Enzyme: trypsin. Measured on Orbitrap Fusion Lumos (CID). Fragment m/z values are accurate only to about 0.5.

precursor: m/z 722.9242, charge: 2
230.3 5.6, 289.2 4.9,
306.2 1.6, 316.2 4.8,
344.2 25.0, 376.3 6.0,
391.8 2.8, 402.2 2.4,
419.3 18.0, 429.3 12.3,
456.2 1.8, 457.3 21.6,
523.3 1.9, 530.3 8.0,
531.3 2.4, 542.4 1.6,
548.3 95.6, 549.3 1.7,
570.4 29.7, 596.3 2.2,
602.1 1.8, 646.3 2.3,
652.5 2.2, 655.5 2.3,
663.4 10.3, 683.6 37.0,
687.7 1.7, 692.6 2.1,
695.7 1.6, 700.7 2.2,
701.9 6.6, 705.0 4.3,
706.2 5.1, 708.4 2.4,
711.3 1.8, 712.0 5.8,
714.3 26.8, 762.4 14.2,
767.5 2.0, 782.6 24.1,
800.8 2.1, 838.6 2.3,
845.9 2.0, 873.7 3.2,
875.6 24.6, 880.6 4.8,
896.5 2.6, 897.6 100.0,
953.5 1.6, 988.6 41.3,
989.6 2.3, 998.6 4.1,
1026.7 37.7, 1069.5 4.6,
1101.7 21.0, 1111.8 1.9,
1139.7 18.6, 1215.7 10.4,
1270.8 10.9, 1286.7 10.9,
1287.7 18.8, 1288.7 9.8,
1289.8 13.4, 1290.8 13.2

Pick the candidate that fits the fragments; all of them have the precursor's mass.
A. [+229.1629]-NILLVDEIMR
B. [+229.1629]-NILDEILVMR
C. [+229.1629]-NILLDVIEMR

It is A, [+229.1629]-NILLVDEIMR.

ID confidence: 99%
Interpreted peaks: 289.2 y2-NH3, 306.2 y2, 316.2 a1, 344.2 b1, 402.2 y3-NH3, 419.3 y3, 429.3 a2, 457.3 b2, 530.3 y4-H2O, 548.3 y4, 549.3 y4+i, 570.4 b3, 646.3 y5-NH3, 655.5 a4, 663.4 y5, 683.6 b4, 714.3 prec-H2O(2+), 762.4 y6, 782.6 b5, 875.6 y7, 880.6 b6-NH3, 897.6 b6, 988.6 y8, 989.6 y8+i, 998.6 a7, 1026.7 b7, 1101.7 y9, 1139.7 b8, 1270.8 b9